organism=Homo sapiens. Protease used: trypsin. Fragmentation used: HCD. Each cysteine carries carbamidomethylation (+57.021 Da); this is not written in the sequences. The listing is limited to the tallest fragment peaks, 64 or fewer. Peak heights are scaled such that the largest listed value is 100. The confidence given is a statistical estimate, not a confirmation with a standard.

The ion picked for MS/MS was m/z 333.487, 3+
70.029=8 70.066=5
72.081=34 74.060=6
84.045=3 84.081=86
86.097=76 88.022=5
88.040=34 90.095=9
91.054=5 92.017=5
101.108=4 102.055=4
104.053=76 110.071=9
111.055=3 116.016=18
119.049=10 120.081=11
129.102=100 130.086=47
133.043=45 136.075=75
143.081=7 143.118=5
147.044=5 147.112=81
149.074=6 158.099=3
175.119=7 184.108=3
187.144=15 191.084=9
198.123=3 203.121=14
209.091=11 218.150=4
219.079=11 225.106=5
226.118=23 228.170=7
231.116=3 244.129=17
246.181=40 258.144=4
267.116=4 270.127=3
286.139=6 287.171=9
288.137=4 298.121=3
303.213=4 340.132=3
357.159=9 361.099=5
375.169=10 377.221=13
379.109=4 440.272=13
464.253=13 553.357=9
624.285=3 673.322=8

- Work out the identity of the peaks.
  147.112 [y1+], 74.060 [y1++], 246.181 [y2+], 377.221 [y3+], 464.253 [y4+], 624.285 [y5+], 244.129 [b2+], 375.169 [b3+], 129.102 [y1-H2O+], 130.086 [y1-NH3+], 228.170 [y2-H2O+], 226.118 [b2-H2O+], 357.159 [b3-H2O+], 88.040 [a1+], 361.099 [int(MCS-H2O)], 379.109 [int(MCS)], 72.081 [immonium V], 84.081 [immonium K-NH3], 101.108 [immonium K], 104.053 [immonium M], 133.043 [immonium C(cam)]

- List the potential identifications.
    DKMCSMVK (0.99)

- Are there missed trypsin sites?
  Yes; the enzyme missed 1, after K2.